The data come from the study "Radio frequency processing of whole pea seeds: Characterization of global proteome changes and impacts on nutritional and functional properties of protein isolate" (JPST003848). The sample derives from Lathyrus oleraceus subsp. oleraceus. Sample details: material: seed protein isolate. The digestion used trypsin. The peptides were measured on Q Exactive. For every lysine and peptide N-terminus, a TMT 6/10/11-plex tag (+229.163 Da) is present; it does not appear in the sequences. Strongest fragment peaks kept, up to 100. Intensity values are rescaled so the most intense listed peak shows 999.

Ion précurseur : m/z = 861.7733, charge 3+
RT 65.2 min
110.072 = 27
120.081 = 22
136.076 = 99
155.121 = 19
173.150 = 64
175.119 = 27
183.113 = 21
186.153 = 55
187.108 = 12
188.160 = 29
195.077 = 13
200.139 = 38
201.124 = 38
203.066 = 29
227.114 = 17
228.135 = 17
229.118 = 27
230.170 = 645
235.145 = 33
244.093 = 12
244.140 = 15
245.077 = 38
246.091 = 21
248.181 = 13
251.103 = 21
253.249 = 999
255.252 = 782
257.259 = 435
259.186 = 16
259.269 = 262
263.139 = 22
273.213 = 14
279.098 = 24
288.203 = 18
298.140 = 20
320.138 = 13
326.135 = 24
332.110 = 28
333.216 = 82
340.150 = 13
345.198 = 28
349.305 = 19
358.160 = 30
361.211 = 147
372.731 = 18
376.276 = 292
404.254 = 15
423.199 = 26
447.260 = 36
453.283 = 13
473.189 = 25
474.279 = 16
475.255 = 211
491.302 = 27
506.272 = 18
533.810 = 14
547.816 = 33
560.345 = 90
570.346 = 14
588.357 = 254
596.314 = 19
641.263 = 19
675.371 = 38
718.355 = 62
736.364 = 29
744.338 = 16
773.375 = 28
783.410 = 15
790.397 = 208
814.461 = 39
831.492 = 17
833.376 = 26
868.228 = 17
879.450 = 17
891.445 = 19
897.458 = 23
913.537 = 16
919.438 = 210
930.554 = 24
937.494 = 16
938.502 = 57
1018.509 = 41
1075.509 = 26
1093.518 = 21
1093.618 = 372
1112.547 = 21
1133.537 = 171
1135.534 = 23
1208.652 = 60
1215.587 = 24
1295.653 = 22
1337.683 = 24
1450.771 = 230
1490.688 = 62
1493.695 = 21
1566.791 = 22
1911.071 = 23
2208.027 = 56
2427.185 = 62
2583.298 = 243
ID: MNLSDEVDLEDYVSRPDK, 0.99
Modifications: only the fixed ones
Elemental formula: C105[13C]8H181N25[15N]2O39S
Calculated mass: 2582.2940 Da
Error: +1.6 ppm
Matched intensity: 50%
Bonds covered: 16 of 17
Measured neutral mass: 2582.298 Da
Residues the ladder does not order: L3-S4
Fragment annotation:
376.276,y1
491.302,y2
588.357,y3
372.731,y4²⁺
831.492,y5
930.554,y6
1093.618,y7
1208.652,y8
1337.683,y9
1450.771,y10
783.410,y11²⁺
897.458,y13²⁺
361.211,b1
475.255,b2
675.371,b4
790.397,b5
919.438,b6
1018.509,b7
1133.537,b8
1490.688,b11
2208.027,b17
474.279,y2-NH3
570.346,y3-H2O
814.461,y5-NH3
913.537,y6-NH3
596.314,y8-NH3²⁺
773.375,b5-NH3
333.216,a1
447.260,a2
560.345,a3
891.445,a6
2583.298,prec
332.110,internal SDE
340.150,internal DLE-H2O
358.160,internal DLE
473.189,internal DLED
506.272,internal YVSR
136.076,imm Y
230.170,whole tag